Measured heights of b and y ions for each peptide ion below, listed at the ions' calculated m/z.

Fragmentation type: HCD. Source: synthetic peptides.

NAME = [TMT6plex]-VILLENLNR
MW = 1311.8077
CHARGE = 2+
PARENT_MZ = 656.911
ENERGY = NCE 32
#Peak m/z|Abundance %|annotation
175.119|49.0|y1
289.162|6.0|y2
329.239|94.0|b1
402.246|4.0|y3
442.323|54.0|b2
516.289|50.0|y4
555.407|54.0|b3
645.331|19.0|y5
668.491|44.0|b4
758.416|31.0|y6
797.533|56.0|b5
871.500|51.0|y7
911.576|40.0|b6
984.584|100.0|y8
1024.660|20.0|b7
1138.703|19.0|b8

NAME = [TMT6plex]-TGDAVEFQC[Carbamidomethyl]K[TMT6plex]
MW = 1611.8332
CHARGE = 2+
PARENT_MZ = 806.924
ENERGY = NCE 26
#Peak m/z|Abundance %|annotation
331.218|17.0|b1
376.276|53.0|y1
388.239|4.0|b2
503.266|100.0|b3
536.306|23.0|y2
574.303|17.0|b4
664.365|15.0|y3
673.372|24.0|b5
802.414|28.0|b6
811.433|27.0|y4
940.476|27.0|y5
949.483|13.0|b7
1039.544|13.0|y6
1077.541|12.0|b8
1110.582|70.0|y7
1225.608|5.0|y8
1282.630|15.0|y9

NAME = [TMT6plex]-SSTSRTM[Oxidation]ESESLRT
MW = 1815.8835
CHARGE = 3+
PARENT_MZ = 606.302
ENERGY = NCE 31
#Peak m/z|Abundance %|annotation
120.066|26.9|y1
276.167|7.7|y2
317.202|7.7|b1
374.711|53.8|b5^2
389.251|11.5|y3
404.234|15.4|b2
425.235|7.7|b6^2
476.283|92.3|y4
484.721|11.5|y8^2
498.753|15.4|b7^2
505.282|26.9|b3
535.245|15.4|y9^2
563.274|53.8|b8^2
671.311|100.0|b10^2
692.357|92.3|y6
714.827|88.4|b11^2
750.852|19.2|y13^2
771.369|50.0|b12^2
821.400|46.1|y7

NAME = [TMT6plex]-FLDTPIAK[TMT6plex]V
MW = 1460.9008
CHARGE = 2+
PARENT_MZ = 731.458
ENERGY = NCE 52
#Peak m/z|Abundance %|annotation
377.239|100.0|b1
475.344|15.0|y2
490.323|22.0|b2
546.381|15.0|y3
605.350|76.0|b3
659.465|2.0|y4
706.397|9.0|b4
756.518|5.0|y5
803.450|4.0|b5
916.534|1.0|b6

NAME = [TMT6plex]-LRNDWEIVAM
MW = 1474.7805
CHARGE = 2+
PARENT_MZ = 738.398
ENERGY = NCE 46
#Peak m/z|Abundance %|annotation
150.058|67.8|y1
221.095|25.0|y2
343.254|35.7|b1
457.756|35.7|b5^2
499.355|14.3|b2
522.277|100.0|b6^2
578.819|7.1|b7^2
613.398|10.7|b3
728.425|96.4|b4
914.505|21.4|b5
1043.547|57.1|b6

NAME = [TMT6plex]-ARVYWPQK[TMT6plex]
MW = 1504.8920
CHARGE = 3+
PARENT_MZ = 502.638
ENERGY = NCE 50
#Peak m/z|Abundance %|annotation
229.158|100.0|b2^2
301.207|47.8|b1
360.224|10.9|b4^2
376.276|91.3|y1
453.263|4.3|b5^2
457.308|30.4|b2
504.334|47.8|y2
556.377|10.9|b3
601.387|50.0|y3
719.440|15.2|b4
787.466|2.2|y4
905.519|4.3|b5

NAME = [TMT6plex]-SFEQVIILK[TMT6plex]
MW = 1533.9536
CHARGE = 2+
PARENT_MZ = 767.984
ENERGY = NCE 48
#Peak m/z|Abundance %|annotation
317.202|63.0|b1
376.276|46.0|y1
464.271|32.0|b2
489.360|27.0|y2
593.313|70.0|b3
602.444|15.0|y3
715.528|9.0|y4
721.372|100.0|b4
820.440|43.0|b5
933.524|12.0|b6

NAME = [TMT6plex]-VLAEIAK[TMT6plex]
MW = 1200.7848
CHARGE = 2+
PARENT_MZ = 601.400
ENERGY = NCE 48
#Peak m/z|Abundance %|annotation
329.239|100.0|b1
376.276|41.0|y1
442.323|50.0|b2
447.313|39.0|y2
513.360|42.0|b3
560.397|16.0|y3
642.402|54.0|b4
689.440|8.0|y4
755.486|6.0|b5
760.477|8.0|y5
826.524|2.0|b6
873.561|7.0|y6

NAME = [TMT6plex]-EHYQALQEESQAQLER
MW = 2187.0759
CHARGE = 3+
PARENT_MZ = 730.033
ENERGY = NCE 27
#Peak m/z|Abundance %|annotation
175.119|14.8|y1
304.162|7.4|y2
394.200|55.6|b4^2
417.246|11.1|y3
429.719|100.0|b5^2
486.261|22.2|b6^2
496.272|14.8|b2
545.304|7.4|y4
550.290|25.9|b7^2
614.812|25.9|b8^2
616.341|18.5|y5
659.335|14.8|b3
665.833|3.7|y11^2
679.333|14.8|b9^2
722.849|7.4|b10^2
744.400|11.1|y6
786.878|3.7|b11^2
787.394|11.1|b4
822.397|3.7|b12^2
831.432|29.6|y7
858.431|18.5|b5
960.474|25.9|y8
971.515|22.2|b6
1089.517|40.7|y9
1099.573|3.7|b7
1217.576|29.6|y10
1330.660|7.4|y11
1401.697|7.4|y12

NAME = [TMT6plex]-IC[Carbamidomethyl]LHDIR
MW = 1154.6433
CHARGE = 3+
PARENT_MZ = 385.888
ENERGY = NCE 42
#Peak m/z|Abundance %|annotation
175.119|51.0|y1
270.648|7.0|y4^2
288.203|100.0|y2
343.254|60.0|b1
403.230|13.0|y3
503.285|29.0|b2
540.289|4.0|y4
616.369|2.0|b3

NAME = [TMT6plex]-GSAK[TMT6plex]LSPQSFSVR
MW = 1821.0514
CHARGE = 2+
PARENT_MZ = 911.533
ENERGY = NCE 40
#Peak m/z|Abundance %|annotation
175.119|100.0|y1
274.187|12.0|y2
287.192|25.0|b1
361.219|13.0|y3
374.224|25.0|b2
445.261|18.0|b3
501.821|32.0|b6^2
508.288|10.0|y4
595.320|16.0|y5
614.377|53.0|b8^2
657.893|47.0|b9^2
689.406|7.0|y10^2
723.378|4.0|y6
724.925|4.0|y11^2
731.427|16.0|b10^2
768.441|8.0|y12^2
774.943|31.0|b11^2
802.519|63.0|b4
820.431|51.0|y7
824.477|7.0|b12^2
907.463|38.0|y8
915.603|30.0|b5
1002.635|34.0|b6
1020.547|31.0|y9
1227.746|13.0|b8
1314.778|5.0|b9
1377.805|9.0|y10
1448.842|8.0|y11
1535.874|5.0|y12
1548.879|6.0|b11

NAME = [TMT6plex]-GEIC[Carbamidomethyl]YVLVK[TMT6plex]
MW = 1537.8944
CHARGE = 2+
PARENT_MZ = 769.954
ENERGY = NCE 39
#Peak m/z|Abundance %|annotation
287.192|18.0|b1
376.276|100.0|y1
416.234|89.0|b2
475.344|45.0|y2
529.318|33.0|b3
588.428|45.0|y3
687.497|19.0|y4
689.349|48.0|b4
850.560|11.0|y5
852.412|46.0|b5
951.481|45.0|b6
1010.591|11.0|y6
1064.565|30.0|b7
1123.675|5.0|y7
1163.633|11.0|b8
1252.717|1.0|y8

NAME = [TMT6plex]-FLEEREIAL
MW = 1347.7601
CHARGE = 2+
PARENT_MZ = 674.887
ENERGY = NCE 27
#Peak m/z|Abundance %|annotation
132.102|6.0|y1
203.139|24.0|y2
316.223|2.0|y3
377.239|38.0|b1
452.758|31.0|b5^2
490.323|14.0|b2
517.279|39.0|b6^2
573.821|55.0|b7^2
601.367|26.0|y5
609.340|87.0|b8^2
619.365|100.0|b3
730.409|61.0|y6
748.408|20.0|b4
859.452|8.0|y7
904.509|2.0|b5
972.536|15.0|y8

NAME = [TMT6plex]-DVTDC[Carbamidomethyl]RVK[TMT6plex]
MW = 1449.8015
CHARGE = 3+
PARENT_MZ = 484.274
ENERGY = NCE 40
#Peak m/z|Abundance %|annotation
316.226|1.0|y3^2
345.197|18.0|b1
376.276|27.0|y1
396.242|100.0|y4^2
444.266|10.0|b2
453.755|1.0|y5^2
475.344|19.0|y2
488.740|5.0|b6^2
504.279|2.0|y6^2
545.313|8.0|b3
553.813|8.0|y7^2
660.340|45.0|b4
820.371|2.0|b5